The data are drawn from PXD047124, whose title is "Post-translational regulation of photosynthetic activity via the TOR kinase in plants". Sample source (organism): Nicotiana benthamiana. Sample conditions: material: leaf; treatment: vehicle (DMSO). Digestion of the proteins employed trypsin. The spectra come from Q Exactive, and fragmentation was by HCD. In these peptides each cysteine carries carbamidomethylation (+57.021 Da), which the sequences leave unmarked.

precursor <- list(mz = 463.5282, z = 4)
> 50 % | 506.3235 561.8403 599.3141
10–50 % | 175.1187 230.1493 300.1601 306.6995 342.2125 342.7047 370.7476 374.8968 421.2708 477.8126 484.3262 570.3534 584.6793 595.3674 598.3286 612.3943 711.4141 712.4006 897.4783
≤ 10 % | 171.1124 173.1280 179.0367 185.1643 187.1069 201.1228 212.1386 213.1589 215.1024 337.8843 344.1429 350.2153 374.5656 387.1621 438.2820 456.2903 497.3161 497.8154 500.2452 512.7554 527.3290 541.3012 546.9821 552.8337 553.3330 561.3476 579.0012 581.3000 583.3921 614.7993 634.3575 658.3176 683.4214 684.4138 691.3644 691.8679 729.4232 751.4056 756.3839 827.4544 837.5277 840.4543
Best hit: VLRDN[+0.9840]IQGITKPAIRR - fairly confident
Modified residues: deamidation on N5; Theoretical neutral mass: 1850.0850 Da; Intensity explained: 69%; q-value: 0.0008
Assigned peaks:
y1: 175.12
y5: 612.39
y5²⁺: 306.70
y6²⁺: 370.75
y7²⁺: 421.27
y8²⁺: 477.81
y9²⁺: 506.32
y9³⁺: 337.88
y10²⁺: 570.35
y12²⁺: 684.41
y14³⁺: 546.98
y15³⁺: 584.68
b2: 213.16
b5: 599.31
b5²⁺: 300.16
b6: 712.40
b7: 840.45
b8: 897.48
y5-NH3: 595.37
y9-H2O²⁺: 497.32
y9-NH3²⁺: 497.82
y10-H2O²⁺: 561.35
y10-NH3²⁺: 561.84
b5-H2O: 581.30
a2: 185.16
internal GI: 171.11
internal TK-H2O: 212.14
internal TK: 230.15
internal DN[+0.9840]I: 344.14
internal RDN[+0.9840]: 387.16
internal PAIR: 438.28
internal LRDN[+0.9840]: 500.25